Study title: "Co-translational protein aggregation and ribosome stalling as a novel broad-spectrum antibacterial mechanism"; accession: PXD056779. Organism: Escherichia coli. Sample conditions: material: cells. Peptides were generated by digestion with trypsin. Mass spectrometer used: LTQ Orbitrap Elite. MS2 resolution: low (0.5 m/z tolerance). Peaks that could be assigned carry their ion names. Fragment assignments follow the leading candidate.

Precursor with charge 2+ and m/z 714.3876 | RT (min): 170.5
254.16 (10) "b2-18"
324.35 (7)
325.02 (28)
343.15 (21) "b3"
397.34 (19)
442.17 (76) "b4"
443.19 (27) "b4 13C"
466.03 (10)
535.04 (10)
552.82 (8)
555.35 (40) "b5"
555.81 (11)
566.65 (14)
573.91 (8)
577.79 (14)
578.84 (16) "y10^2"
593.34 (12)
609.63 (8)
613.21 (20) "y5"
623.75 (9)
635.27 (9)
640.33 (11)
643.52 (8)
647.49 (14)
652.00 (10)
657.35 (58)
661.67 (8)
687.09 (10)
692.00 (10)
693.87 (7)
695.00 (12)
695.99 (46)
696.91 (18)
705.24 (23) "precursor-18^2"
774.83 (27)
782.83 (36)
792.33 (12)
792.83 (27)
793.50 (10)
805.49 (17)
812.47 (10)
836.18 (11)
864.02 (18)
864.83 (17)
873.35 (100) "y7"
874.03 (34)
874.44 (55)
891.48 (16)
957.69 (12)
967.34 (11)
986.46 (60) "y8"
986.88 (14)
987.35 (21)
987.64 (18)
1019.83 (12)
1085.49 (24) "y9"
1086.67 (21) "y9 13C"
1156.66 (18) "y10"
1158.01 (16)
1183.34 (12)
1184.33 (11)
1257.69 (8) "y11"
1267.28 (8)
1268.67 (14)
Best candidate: (cam)-ITAVIPYFGYAR [70%]; another sequence or form [30%]
Neutral mass: 1426.761 Da